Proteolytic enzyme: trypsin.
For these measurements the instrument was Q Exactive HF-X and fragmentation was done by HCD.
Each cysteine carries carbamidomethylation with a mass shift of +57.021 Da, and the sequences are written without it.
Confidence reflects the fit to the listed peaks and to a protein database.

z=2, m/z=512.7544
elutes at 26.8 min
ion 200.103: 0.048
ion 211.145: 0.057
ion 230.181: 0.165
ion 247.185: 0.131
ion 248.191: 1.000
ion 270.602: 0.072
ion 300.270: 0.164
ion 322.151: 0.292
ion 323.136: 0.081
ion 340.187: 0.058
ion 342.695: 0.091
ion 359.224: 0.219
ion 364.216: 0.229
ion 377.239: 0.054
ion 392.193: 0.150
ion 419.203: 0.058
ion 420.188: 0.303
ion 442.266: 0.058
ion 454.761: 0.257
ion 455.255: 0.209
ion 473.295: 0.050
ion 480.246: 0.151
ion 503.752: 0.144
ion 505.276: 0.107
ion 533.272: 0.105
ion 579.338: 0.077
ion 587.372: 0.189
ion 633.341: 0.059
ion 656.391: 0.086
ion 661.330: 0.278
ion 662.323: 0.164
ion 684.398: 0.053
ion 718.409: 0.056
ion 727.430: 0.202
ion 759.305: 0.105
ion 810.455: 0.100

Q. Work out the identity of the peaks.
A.
248.191  y2
377.239  y3
587.372  y5
200.103  b2
230.181  y2-H2O
359.224  y3-H2O
473.295  y4-NH3
656.391  y6-H3PO4
727.430  y7-H3PO4
364.216  y7-H3PO4 2+
759.305  b7-H2O
503.752  parent-H2O 2+
211.145  PL internal
340.187  PLE internal

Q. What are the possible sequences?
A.
  QAAS[Phospho]PLEPK[Label:2H(4)] (0.99)